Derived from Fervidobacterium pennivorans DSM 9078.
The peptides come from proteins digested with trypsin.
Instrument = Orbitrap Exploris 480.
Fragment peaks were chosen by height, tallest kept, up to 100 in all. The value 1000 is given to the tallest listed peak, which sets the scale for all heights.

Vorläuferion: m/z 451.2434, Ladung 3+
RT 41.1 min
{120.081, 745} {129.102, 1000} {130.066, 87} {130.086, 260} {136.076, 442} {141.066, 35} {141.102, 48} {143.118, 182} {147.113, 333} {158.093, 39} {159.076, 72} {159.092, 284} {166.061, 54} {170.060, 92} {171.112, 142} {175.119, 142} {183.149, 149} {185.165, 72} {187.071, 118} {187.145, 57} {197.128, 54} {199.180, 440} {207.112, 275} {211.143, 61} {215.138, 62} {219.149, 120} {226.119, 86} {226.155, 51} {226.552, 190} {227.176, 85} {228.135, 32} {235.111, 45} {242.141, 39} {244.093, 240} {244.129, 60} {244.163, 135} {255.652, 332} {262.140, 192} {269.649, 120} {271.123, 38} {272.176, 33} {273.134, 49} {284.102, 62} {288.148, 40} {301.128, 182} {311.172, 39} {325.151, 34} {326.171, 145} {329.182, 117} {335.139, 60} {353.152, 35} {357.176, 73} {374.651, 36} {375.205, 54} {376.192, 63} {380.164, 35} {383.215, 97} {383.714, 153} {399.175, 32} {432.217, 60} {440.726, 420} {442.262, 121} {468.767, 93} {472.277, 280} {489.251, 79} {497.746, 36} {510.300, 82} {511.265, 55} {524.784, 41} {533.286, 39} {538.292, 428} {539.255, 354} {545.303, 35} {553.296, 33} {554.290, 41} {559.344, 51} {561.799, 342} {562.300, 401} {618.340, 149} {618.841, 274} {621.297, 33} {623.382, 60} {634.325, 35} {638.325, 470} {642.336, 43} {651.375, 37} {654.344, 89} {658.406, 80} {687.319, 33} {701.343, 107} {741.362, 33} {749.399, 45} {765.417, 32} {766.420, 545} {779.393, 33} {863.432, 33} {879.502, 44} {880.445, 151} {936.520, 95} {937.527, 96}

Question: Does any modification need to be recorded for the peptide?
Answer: No modification to report.

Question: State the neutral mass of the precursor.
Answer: 1350.708 Da, where the mass equals 3 times (m/z − 1.00728).

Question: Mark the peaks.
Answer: 147.113 is y1 +K, 262.140 is y2 +D, 472.277 is y4 +PL, 701.343 is y6 +ND, 288.148 is b2 +MR, 538.292 is b4 +IH, 269.649 is b4++, 651.375 is b5 +I, 765.417 is b6 +N, 383.215 is b6++, 880.445 is b7 +D, 440.726 is b7++, 489.251 is b8++ +P, 129.102 is y1-H2O, 130.086 is y1-NH3, 244.129 is y2-H2O, 271.123 is b2-NH3, 432.217 is b7-NH3++, 510.300 is a4, 623.382 is a5

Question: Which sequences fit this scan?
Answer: MRIHINDPLDK [99%]
Further peaks fit a co-eluting peptide: ILGEGIKVYNSR (3+, m/z 450.26): 175.119 is y1, 227.176 is b2, 376.192 is y3, 539.255 is y4, 638.325 is y5, 766.420 is y6, 879.502 is y7, 936.520 is y8